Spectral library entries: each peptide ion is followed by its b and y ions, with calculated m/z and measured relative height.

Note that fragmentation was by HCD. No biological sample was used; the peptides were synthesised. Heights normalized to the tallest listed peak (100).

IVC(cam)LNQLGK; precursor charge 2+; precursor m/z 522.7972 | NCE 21
#1 147.113 2 (y_1)
#2 204.134 8 (y_2)
#3 213.160 41 (b_2)
#4 317.218 2 (y_3)
#5 373.190 13 (b_3)
#6 416.721 30 (y_7(2+))
#7 445.277 1 (y_4)
#8 466.255 12 (y_8(2+))
#9 486.274 2 (b_4)
#10 559.320 10 (y_5)
#11 600.317 1 (b_5)
#12 672.404 17 (y_6)
#13 728.376 2 (b_6)
#14 832.435 100 (y_7)
#15 841.460 3 (b_7)
#16 898.482 1 (b_8)
#17 931.503 9 (y_8)

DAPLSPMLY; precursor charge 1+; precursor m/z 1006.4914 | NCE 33
#1 182.081 7 (y_1)
#2 187.071 3 (b_2)
#3 284.124 47 (b_3)
#4 295.165 56 (y_2)
#5 397.208 18 (b_4)
#6 426.206 10 (y_3)
#7 484.240 19 (b_5)
#8 523.258 100 (y_4)
#9 581.293 4 (b_6)
#10 610.291 17 (y_5)
#11 712.333 4 (b_7)
#12 820.427 13 (y_7)
#13 825.417 4 (b_8)

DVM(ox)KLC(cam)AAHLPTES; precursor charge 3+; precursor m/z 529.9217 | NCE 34
#1 106.050 100 (y_1)
#2 215.103 19 (b_2)
#3 235.092 3 (y_2)
#4 362.138 11 (b_3)
#5 382.177 1 (b_6(2+))
#6 417.696 1 (b_7(2+))
#7 433.193 7 (y_4)
#8 490.233 7 (b_4)
#9 521.744 50 (b_9(2+))
#10 546.277 10 (y_5)
#11 578.286 22 (b_10(2+))
#12 603.317 6 (b_5)
#13 626.812 3 (b_11(2+))
#14 677.336 7 (b_12(2+))
#15 687.331 2 (y_12(2+))
#16 741.858 2 (b_13(2+))
#17 834.385 2 (b_7)
#18 905.422 6 (b_8)
#19 1042.481 3 (b_9)
#20 1155.565 4 (b_10)